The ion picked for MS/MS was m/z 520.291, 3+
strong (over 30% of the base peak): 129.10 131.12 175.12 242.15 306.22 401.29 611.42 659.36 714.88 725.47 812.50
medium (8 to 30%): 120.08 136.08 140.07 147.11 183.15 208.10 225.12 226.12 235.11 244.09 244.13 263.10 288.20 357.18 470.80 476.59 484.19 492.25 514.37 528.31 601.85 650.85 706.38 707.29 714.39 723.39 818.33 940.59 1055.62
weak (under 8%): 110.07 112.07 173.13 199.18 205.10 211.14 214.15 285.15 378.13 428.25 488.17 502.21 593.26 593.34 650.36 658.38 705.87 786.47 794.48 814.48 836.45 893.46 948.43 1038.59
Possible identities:
1) LQDFDKSNPILLR | almost certain, 99%
Modified residues: none | Formula: C70H115N19O21 | Monoisotopic mass: 1557.8515 Da | Measured neutral mass: 1557.851 Da
Fragment annotation: y1 = 175.12, y2 = 288.20, y3 = 401.29, y4 = 514.37, y5 = 611.42, y5(2+) = 306.22, y6 = 725.47, y7 = 812.50, y8 = 940.59, y8(2+) = 470.80, y9 = 1055.62, y9(2+) = 528.31, y10(2+) = 601.85, y11(2+) = 659.36, y12(2+) = 723.39, b2 = 242.15, b3 = 357.18, y9-17 = 1038.59, y10-17(2+) = 593.34, y11-18(2+) = 650.36, y11-17(2+) = 650.85, y12-18(2+) = 714.39, y12-17(2+) = 714.88, b2-17 = 225.12, a2 = 214.15, internal PI-28 = 183.15, internal PI = 211.14, internal DF-28 = 235.11, internal QD = 244.09, internal DK = 244.13, internal DF = 263.10, internal DFD = 378.13, imm(F) = 120.08

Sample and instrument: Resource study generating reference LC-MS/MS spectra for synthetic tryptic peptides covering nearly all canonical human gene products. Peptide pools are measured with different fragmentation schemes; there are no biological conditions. Sample details: run type: standard. Ions fragmented via HCD. Material: synthetic peptides.